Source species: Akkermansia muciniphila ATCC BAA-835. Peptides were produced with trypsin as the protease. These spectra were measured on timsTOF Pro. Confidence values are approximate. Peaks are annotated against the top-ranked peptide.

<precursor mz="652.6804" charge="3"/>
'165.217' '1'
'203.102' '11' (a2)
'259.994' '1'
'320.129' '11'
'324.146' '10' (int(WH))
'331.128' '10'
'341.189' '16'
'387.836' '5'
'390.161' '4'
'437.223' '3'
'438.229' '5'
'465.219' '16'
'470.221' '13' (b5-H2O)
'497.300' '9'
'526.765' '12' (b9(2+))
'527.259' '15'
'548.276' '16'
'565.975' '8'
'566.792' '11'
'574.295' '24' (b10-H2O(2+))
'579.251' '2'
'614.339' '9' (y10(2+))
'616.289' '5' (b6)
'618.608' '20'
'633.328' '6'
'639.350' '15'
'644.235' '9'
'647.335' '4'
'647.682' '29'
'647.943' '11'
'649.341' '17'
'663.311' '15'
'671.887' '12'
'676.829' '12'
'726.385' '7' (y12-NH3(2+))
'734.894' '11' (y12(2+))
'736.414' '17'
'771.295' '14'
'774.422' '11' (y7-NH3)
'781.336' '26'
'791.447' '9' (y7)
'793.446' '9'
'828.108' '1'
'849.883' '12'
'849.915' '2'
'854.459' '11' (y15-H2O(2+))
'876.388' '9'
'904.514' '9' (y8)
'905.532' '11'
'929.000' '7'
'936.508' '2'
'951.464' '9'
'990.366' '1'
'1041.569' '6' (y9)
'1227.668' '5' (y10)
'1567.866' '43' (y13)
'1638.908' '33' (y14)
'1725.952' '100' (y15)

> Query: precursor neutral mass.
The neutral mass is 1955.019 Da, from (m/z − 1.00728) × 3.

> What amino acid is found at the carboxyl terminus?
R, arginine.

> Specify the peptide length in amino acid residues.
Its length is 17 residues.

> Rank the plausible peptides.
1. TESAVQIWHIPTGVYVR (confidence 0.99)

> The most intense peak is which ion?
m/z 1725.952 is due to y15, that is, the last 15 residues (SAVQIWHIPTGVYVR), charge 1+.

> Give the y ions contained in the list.
y7, y8, y9, y10, y12, y13, y14 and y15.